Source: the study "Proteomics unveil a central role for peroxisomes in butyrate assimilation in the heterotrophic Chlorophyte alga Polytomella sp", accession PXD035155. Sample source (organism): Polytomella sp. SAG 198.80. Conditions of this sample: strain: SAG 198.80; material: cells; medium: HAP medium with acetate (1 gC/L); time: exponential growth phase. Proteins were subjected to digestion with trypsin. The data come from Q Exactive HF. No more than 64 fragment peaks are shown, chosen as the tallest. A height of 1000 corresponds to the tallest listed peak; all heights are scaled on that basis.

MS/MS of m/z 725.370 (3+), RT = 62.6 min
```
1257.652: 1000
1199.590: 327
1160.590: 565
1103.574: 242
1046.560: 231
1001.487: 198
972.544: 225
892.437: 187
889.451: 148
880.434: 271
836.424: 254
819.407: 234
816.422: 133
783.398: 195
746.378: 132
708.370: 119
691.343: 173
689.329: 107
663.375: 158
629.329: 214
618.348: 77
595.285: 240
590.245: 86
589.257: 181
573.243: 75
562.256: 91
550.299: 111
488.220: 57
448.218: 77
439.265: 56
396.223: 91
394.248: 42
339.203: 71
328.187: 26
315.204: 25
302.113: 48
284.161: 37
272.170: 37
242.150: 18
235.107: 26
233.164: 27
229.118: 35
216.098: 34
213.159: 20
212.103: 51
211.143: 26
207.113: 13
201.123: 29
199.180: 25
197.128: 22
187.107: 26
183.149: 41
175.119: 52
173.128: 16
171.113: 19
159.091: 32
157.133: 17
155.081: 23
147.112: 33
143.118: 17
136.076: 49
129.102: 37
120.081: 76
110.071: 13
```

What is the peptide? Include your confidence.
SQTC[Carbamidomethyl]LVDLPGGPLQIFWDK, 99%

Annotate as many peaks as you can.
120.081 is immonium F | 129.102 is y(1)-18 | 147.112 is y(1) | 155.081 is internal-PG | 159.091 is immonium W | 183.149 is internal-LP-28 | 201.123 is internal-DL-28 | 211.143 is internal-LP | 212.103 is internal-PGG | 213.159 is internal-LV | 216.098 is b(2) | 229.118 is internal-DL | 242.150 is internal-LQ | 302.113 is internal-WD | 328.187 is internal-LVD | 339.203 is internal-PLQ | 396.223 is internal-GPLQ | 448.218 is y(3) | 550.299 is internal-PGGPLQ | 590.245 is b(5) | 595.285 is y(4) | 629.329 is y(11)(2+) | 689.329 is b(6) | 691.343 is y(5)-17 | 708.370 is y(5) | 819.407 is y(6)-17 | 836.424 is y(6) | 1046.560 is y(8) | 1103.574 is y(9) | 1160.590 is y(10) | 1257.652 is y(11)

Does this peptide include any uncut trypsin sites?
It has none.